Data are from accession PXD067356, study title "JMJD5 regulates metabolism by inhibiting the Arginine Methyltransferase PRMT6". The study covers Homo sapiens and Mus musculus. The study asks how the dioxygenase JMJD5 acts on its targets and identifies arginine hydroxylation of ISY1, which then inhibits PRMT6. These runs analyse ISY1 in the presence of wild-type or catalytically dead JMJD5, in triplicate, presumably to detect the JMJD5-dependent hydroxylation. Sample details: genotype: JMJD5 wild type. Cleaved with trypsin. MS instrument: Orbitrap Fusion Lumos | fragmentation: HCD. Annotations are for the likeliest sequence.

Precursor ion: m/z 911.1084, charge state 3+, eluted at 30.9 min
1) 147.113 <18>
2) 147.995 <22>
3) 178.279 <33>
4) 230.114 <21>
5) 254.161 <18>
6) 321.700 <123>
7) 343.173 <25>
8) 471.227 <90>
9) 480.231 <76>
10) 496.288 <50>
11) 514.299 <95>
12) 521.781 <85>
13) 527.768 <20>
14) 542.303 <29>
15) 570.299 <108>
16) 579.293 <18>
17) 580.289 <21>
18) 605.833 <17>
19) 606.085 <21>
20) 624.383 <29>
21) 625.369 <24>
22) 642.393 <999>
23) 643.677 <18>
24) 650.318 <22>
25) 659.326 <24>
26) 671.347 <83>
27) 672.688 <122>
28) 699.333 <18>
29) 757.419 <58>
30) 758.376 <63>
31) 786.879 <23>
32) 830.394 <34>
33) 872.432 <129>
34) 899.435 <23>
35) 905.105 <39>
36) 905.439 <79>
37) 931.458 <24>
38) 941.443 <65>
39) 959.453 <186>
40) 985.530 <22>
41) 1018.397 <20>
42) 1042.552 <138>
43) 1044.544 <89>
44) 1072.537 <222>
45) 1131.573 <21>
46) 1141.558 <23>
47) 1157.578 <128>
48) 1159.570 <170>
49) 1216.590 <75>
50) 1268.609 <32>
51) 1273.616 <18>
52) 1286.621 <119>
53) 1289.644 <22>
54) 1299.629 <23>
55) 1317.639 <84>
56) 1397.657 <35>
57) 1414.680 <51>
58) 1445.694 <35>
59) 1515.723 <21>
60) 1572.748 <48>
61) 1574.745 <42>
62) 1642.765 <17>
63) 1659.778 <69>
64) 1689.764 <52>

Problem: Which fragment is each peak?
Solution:
| m/z | ion |
|---|---|
| 642.393 | y5+ |
| 1072.537 | b10+ |
| 959.453 | b9+ |
| 1159.570 | b11+ |
| 1042.552 | y9+ |
| 1157.578 | y10+ |
| 321.700 | y5++ |
| 1286.621 | y11+ |
| 570.299 | b5+ |
| 471.227 | b4+ |
| 1044.544 | a10+ |
| 521.781 | y9++ |
| 1317.639 | b13+ |
| 671.347 | b6+ |
| 905.439 | prec-NH3+++ |
| 480.231 | b9++ |
| 1216.590 | b12+ |
| 1659.778 | y15+ |
| 941.443 | b9-H2O+ |
| 758.376 | b7+ |
| 757.419 | y6+ |
| 1689.764 | b16+ |
| 1414.680 | y12+ |
| 496.288 | internal PRLE |
| 1572.748 | y14+ |
| 1574.745 | b15+ |
| 905.105 | prec-H2O+++ |
| 1445.694 | b14+ |
| 1397.657 | y12-NH3+ |
| 830.394 | y15++ |
| 1268.609 | y11-H2O+ |
| 624.383 | y5-H2O+ |
| 542.303 | a5+ |
| 343.173 | b3+ |
| 625.369 | y5-NH3+ |
| 931.458 | a9+ |
| 659.326 | b13++ |
| 786.879 | y14++ |
| 1299.629 | b13-H2O+ |
| 1141.558 | b11-H2O+ |
| 650.318 | b13-H2O++ |
| 1289.644 | a13+ |
| 985.530 | y8+ |
| 580.289 | b11++ |
| 1515.723 | y13+ |
| 230.114 | internal TQ |
| 1131.573 | a11+ |
| 527.768 | b10-H2O++ |
| 579.293 | y10++ |
| 254.161 | internal PR |
| 699.333 | y12-NH3++ |
| 147.113 | y1+ |
| 1642.765 | y15-NH3+ |

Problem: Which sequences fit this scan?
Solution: DARQVTSNSLSGTQEDGLDDPRLEK (confidence 0.99)

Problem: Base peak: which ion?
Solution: m/z 642.393 corresponds to y5+, i.e. the last 5 residues (PRLEK), charge 1+.

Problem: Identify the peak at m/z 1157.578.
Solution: m/z 1157.578 = y10+; the last 10 residues (DGLDDPRLEK), charge 1+.

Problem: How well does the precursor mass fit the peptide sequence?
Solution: Referenced to the computed m/z of 911.1092, the error is -0.8 ppm.

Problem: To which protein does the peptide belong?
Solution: Alpha-2-macroglobulin receptor-associated protein (LRPAP1, P30533, Homo sapiens), residues 129 to 153.